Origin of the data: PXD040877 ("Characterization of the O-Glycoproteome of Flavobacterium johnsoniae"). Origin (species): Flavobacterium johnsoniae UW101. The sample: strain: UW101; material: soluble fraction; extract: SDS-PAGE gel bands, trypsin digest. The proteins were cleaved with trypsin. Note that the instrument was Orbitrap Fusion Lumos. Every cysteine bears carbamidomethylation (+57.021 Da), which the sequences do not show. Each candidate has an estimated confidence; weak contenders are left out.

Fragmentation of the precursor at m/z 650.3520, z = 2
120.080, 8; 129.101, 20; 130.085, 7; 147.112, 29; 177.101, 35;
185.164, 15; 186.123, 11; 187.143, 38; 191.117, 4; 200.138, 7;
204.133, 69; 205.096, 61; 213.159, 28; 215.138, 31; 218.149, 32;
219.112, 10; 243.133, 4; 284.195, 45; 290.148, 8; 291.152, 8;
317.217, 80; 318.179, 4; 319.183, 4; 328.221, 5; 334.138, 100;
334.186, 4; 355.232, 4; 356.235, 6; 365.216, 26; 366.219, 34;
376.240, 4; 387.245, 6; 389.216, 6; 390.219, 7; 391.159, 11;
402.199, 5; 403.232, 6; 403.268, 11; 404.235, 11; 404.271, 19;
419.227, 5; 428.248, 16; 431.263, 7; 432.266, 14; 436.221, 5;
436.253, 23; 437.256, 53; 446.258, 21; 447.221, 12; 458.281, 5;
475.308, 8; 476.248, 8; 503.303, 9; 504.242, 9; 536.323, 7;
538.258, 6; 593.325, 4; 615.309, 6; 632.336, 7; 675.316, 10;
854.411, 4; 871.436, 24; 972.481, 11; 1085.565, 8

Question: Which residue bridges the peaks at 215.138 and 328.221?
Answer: Taking the difference yields 113.083, in agreement with leucine or isoleucine (L/I), residue mass 113.084.

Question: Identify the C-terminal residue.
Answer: K = lysine.

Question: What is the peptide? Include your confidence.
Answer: TLLTPVHYNNK
Match probability: 99%
Alternatives: none

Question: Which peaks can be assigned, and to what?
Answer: y1-H2O = 129.101, y1-NH3 = 130.085, y1 = 147.112, a2 = 187.143, b2 = 215.138, b3 = 328.221, y7^2+ = 436.221, y4 = 538.258, y5 = 675.316, y7-NH3 = 854.411, y7 = 871.436, y8 = 972.481, y9 = 1085.565

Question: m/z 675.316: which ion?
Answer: What appears at m/z 675.316 is y5, namely the last 5 residues (HYNNK), charge 1+.

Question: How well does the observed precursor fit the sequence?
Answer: m/z (calc) = 650.3564; error = -6.8 ppm.